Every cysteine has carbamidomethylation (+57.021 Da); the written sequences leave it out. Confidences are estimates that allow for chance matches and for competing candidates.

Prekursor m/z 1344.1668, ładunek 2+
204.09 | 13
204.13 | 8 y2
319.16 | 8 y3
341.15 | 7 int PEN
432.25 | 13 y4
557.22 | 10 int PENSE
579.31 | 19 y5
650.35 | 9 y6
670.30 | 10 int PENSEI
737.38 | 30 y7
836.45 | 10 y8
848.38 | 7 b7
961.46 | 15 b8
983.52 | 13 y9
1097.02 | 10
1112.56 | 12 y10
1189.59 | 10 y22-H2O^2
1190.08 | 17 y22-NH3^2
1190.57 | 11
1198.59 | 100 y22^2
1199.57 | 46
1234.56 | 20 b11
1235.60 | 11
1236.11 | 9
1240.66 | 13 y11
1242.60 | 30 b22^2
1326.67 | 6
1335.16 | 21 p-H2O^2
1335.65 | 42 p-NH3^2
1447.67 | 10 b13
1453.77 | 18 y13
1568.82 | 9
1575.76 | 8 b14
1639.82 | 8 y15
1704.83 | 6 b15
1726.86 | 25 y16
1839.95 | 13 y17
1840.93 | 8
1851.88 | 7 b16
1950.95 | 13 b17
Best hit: YKPENSEISADNVKEFVSAFLDGK
Estimated confidence: high
PTMs: none | Error: +2.4 ppm | From protein: Protein disulfide-isomerase (100121753, A0A7M7G6G1) | Organism: Nasonia vitripennis | Stretches of unproven order: Y1-K2, P3-E7, A10-D11, N12-V13, G23-K24

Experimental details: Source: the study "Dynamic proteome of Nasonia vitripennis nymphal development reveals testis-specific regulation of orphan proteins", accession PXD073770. Sample from Nasonia vitripennis. Protein cleavage by trypsin. The instrument in this experiment was Q Exactive HF.